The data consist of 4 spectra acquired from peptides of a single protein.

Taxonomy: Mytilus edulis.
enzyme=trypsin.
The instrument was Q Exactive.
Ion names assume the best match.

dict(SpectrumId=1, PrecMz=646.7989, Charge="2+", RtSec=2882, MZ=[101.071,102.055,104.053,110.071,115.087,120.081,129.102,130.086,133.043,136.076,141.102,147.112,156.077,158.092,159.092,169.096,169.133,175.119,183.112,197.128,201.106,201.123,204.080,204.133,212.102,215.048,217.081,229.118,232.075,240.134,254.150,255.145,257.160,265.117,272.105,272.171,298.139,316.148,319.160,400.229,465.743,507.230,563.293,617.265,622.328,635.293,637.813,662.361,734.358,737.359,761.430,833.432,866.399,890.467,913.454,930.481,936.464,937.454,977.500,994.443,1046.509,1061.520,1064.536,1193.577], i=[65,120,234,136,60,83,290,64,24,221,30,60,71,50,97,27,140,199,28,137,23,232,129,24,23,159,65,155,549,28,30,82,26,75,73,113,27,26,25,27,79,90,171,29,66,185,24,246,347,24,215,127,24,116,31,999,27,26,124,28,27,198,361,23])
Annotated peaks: y8 at 930.481; b2 at 232.075; y6 at 734.358; imm(M) at 104.053; y1 at 175.119; y9 at 1061.520; y5 at 635.293; internal-PV-CO at 169.133; internal-PV at 197.128; a2 at 204.080; y7 at 833.432; y4 at 507.230; y8 2+ at 465.743; imm(Q) at 101.071; y1-NH3 at 158.092; y8-NH3 at 913.454; imm(C(cam)) at 133.043
Top hit: AC(+57.02)MPVVQTAC(+57.02)R (very strong)

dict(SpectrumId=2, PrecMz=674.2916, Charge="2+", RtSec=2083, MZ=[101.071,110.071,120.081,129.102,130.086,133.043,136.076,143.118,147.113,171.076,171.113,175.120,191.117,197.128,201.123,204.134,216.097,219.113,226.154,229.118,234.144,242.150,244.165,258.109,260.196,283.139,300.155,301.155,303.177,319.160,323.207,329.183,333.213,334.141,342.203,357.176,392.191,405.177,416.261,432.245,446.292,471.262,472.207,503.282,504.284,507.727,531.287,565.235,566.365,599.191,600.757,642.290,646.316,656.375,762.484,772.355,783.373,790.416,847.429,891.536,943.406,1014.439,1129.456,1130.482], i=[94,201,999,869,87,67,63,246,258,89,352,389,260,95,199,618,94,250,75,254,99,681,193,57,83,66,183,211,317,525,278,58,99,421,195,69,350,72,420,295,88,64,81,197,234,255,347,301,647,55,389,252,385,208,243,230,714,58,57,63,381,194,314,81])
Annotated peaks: imm(F) at 120.081; y6 at 783.373; internal-IQ at 242.150; b3 at 334.141; y3 at 416.261; y1 at 175.120; y10 2+ at 600.757; y5 at 646.316; y7 at 943.406; y6 2+ at 392.191; y4 at 531.287; y2 at 303.177; y9 2+ at 565.235; a2 at 191.117; y8 2+ at 507.727; internal-DI at 229.118; b2 at 219.113; imm(H) at 110.071; internal-DI-CO at 201.123; y8 at 1014.439; imm(Q) at 101.071; y7 2+ at 472.207; b4 at 405.177; internal-DIQ at 357.176; imm(C(cam)) at 133.043; internal-ADA at 258.109
Top hit: FADAC(+57.02)HDDIQR (very strong)

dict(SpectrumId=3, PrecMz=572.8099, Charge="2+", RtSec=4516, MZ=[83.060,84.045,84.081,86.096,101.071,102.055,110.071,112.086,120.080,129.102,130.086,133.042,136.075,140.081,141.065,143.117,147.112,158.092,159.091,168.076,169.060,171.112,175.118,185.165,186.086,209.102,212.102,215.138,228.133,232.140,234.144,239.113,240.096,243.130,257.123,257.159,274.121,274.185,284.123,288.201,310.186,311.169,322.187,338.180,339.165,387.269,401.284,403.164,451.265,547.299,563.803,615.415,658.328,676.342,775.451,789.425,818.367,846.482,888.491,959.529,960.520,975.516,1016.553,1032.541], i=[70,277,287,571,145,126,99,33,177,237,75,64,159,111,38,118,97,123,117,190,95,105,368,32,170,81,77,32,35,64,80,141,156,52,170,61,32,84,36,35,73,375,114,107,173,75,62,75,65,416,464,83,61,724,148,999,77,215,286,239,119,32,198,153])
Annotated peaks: y6 at 789.425; y5 at 676.342; imm(L/I) at 86.096; precursor-H2O 2+ at 563.803; y4 at 547.299; y1 at 175.118; y7 at 888.491; imm(E-H2O) at 84.045; y8 at 959.529; y9 at 1016.553; b2-H2O at 168.076; b4-NH3 at 339.165; b3 at 257.123; b2 at 186.086; b3-NH3 at 240.096; a1 at 101.071; b3-H2O at 239.113; imm(E) at 102.055; a2 at 158.092; internal-AV-CO at 143.117; b4-H2O at 338.180; internal-AV at 171.112; b2-NH3 at 169.060; y2 at 274.185; internal-LEC(+57.02) at 403.164; y3 at 387.269; b5-H2O at 451.265; imm(C(cam)) at 133.042; y2-NH3 at 257.159; y5-H2O at 658.328; internal-LE at 243.130; internal-GAV at 228.133; imm(R-NH3) at 112.086; internal-C(+57.02)L at 274.121; internal-LE-CO at 215.138
Top hit: QGAVLEC(+57.02)LVR (very strong)

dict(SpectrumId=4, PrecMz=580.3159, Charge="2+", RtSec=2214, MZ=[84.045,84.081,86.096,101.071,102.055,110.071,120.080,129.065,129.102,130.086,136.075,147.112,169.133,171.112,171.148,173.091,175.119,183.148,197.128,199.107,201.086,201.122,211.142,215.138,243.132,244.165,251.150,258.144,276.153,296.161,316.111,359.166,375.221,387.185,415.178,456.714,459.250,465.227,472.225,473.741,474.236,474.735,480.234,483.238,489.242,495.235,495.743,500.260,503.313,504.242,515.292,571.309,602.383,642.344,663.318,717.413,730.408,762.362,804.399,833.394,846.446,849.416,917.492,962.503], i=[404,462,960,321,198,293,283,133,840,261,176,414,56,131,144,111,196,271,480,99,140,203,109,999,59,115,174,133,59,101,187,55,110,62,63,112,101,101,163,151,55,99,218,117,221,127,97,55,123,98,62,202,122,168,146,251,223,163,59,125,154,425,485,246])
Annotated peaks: a2 at 215.138; imm(L/I) at 86.096; y1-H2O at 129.102; y8 at 917.492; imm(K-NH3) at 84.081; y1 at 147.112; imm(E-H2O) at 84.045; y1-NH3 at 130.086; y6 at 717.413; precursor-H2O 2+ at 571.309; a1 at 102.055; internal-AED at 316.111; y7 at 846.446; y2-H2O at 258.144; y4 at 503.313; y5 at 602.383; y3 at 375.221; b3-H2O at 296.161; y8 2+ at 459.250; internal-AEDV at 415.178; b2 at 243.132; y2 at 276.153
Top hit: EIAEDVKVEK (very strong)

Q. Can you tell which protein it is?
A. GLG1 (MEDL_68491, A0A8S3VGQ8).

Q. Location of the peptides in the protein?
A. FADACHDDIQR (353-363), QGAVLECLVR (381-390), EIAEDVKVEK (469-478), ACMPVVQTACR (628-638).

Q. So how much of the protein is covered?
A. In residues: 42 of 1026, or 4%.